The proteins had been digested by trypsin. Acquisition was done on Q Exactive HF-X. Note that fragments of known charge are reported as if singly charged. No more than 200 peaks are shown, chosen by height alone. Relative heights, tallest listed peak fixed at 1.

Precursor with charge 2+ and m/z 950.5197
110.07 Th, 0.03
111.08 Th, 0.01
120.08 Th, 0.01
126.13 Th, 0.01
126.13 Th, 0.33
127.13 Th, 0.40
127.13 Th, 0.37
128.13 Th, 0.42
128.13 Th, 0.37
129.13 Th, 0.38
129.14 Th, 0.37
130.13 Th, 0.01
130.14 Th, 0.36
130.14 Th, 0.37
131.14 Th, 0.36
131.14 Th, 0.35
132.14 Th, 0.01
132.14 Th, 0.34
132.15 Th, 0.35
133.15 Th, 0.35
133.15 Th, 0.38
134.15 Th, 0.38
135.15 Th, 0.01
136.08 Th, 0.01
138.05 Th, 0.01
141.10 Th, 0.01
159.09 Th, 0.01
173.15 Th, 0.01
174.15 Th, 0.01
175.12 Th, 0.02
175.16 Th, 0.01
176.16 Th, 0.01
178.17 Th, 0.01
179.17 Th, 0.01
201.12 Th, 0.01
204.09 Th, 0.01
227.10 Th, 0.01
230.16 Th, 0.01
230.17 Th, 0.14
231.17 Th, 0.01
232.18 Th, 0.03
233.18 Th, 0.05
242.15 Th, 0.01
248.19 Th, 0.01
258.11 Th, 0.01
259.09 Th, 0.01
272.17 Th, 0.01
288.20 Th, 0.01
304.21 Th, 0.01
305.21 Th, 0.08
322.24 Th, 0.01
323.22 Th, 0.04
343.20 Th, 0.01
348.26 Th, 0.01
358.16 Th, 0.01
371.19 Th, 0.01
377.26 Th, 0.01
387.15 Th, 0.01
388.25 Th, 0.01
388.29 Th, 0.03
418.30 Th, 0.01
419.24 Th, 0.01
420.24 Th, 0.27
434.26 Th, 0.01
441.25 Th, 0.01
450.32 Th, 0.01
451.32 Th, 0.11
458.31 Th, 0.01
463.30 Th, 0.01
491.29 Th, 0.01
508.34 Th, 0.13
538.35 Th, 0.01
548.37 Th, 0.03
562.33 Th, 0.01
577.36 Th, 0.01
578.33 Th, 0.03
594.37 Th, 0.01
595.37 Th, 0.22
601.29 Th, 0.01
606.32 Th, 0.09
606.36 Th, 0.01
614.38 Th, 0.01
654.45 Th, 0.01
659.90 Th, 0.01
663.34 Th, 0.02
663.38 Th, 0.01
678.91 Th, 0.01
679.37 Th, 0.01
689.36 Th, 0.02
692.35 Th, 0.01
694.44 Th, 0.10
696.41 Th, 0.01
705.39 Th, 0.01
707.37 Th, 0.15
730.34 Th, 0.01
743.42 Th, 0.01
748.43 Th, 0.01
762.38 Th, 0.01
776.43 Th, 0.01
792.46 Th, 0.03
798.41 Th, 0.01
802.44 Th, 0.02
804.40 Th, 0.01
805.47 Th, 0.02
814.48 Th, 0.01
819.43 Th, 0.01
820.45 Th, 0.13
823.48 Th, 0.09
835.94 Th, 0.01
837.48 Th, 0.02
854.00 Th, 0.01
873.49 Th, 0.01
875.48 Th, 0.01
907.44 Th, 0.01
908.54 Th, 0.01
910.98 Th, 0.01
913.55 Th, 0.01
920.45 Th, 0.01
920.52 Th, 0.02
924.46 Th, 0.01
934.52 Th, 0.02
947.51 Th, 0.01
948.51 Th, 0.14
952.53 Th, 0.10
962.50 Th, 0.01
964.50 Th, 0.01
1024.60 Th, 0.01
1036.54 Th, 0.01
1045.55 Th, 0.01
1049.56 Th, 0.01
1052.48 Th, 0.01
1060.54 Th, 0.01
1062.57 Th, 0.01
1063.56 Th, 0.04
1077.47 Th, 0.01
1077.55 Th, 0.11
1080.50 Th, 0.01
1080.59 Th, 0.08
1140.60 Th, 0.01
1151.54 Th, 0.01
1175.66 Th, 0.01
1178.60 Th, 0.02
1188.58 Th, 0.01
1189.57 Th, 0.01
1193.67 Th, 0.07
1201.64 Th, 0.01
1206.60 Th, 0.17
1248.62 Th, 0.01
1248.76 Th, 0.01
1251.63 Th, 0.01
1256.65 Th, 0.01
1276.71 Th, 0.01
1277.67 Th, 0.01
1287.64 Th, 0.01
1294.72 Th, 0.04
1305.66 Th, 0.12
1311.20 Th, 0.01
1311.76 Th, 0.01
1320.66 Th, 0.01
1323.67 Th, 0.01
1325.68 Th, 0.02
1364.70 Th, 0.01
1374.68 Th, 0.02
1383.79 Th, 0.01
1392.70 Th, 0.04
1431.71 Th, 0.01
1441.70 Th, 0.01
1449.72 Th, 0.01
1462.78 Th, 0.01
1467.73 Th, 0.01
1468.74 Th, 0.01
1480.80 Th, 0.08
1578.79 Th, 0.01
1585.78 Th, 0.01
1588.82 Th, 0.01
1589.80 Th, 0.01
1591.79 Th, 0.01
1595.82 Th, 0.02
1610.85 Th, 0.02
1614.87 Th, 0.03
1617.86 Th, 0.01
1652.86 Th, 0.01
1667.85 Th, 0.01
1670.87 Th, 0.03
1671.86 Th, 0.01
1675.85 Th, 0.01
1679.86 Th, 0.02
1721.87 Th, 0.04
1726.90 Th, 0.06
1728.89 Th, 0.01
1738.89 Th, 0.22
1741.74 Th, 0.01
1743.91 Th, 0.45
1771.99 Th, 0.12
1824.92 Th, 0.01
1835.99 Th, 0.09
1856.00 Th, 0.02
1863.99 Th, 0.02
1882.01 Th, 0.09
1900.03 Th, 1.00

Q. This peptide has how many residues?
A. 11 amino acid residues.

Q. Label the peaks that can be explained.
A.
  451.32 y1+ +K[TMTpro]
  508.34 y2+ +G
  595.37 y3+ +S
  694.44 y4+ +V
  823.48 y5+ +E
  952.53 y6+ +E
  1080.59 y7+ +Q
  1193.67 y8+ +L
  1294.72 y9+ +T
  1480.80 y10+ +W
  420.24 b1+ +[TMTpro]-D
  606.32 b2+ +W
  707.37 b3+ +T
  820.45 b4+ +L
  948.51 b5+ +Q
  1077.55 b6+ +E
  1206.60 b7+ +E
  1305.66 b8+ +V
  1392.70 b9+ +S
  1449.72 b10+ +G
  577.36 y3-H2O+
  805.47 y5-H2O+
  934.52 y6-H2O+
  1062.57 y7-H2O+
  1063.56 y7-NH3+
  1175.66 y8-H2O+
  1276.71 y9-H2O+
  1462.78 y10-H2O+
  689.36 b3-H2O+
  802.44 b4-H2O+
  1188.58 b7-H2O+
  1189.57 b7-NH3+
  1287.64 b8-H2O+
  1374.68 b9-H2O+
  1431.71 b10-H2O+
  578.33 a2+
  679.37 a3+
  792.46 a4+
  920.52 a5+
  1049.56 a6+
  1178.60 a7+
  1277.67 a8+
  1364.70 a9+
  1900.03 precursor+
  242.15 internal LQ
  258.11 internal QE
  259.09 internal EE
  343.20 internal TLQ
  358.16 internal EEV
  371.19 internal LQE
  387.15 internal QEE
  159.09 imm W
  305.21 whole tag
  126.13 reporter
  126.13 reporter
  127.13 reporter
  127.13 reporter
  128.13 reporter
  128.13 reporter
  129.13 reporter
  129.14 reporter
  130.13 reporter
  130.14 reporter
  130.14 reporter
  131.14 reporter
  131.14 reporter
  132.14 reporter
  132.14 reporter
  132.15 reporter
  133.15 reporter
  133.15 reporter
  134.15 reporter
  135.15 reporter

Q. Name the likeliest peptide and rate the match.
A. [TMTpro]-DWTLQEEVSGK[TMTpro]
Assignment confidence: 99%
Next best: none found